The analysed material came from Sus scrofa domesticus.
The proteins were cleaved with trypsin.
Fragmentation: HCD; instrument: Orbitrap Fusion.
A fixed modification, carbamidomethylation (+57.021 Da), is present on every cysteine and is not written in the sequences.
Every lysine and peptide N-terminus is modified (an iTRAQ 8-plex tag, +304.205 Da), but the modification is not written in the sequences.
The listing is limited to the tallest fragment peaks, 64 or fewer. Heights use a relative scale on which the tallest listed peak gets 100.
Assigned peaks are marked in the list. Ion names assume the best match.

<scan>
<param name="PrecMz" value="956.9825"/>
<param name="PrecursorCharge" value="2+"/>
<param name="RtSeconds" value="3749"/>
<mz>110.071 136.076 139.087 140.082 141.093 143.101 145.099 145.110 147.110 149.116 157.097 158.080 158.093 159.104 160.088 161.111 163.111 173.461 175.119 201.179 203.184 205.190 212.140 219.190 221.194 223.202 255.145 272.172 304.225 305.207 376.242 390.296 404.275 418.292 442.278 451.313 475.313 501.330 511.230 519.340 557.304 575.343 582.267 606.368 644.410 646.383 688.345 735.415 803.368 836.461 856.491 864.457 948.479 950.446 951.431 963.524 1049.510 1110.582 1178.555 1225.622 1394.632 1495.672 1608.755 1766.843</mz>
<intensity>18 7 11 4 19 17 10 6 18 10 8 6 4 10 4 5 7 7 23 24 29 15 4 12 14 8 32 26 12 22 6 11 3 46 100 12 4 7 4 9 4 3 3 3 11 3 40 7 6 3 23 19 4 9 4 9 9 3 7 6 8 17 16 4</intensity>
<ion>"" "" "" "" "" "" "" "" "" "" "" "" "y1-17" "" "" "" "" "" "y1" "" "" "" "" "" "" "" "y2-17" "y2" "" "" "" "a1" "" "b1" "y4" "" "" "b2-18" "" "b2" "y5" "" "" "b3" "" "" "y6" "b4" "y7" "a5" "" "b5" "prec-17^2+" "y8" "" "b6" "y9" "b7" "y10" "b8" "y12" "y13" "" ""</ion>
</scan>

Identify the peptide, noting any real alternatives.
LTSEEVFDMDGIPR
Match confidence: 0.99
Other possibilities: nothing close